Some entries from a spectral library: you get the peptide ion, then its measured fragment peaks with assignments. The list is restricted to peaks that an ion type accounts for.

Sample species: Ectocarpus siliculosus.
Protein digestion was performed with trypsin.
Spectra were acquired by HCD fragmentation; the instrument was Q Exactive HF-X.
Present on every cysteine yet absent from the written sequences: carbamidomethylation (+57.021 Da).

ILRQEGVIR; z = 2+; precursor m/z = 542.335
84.045 (9) (imm(E-H2O))
86.097 (100) (imm(L/I))
158.093 (10) (y(1)-NH3)
175.119 (73) (y(1))
199.181 (17) (a(2))
444.295 (17) (y(4))
533.828 (16) (precursor-NH3 2+)
701.392 (16) (y(6))
796.470 (22) (b(7))
840.467 (14) (y(7)-NH3)
909.554 (14) (b(8))
953.550 (12) (y(8)-NH3)
Probability correct: 95%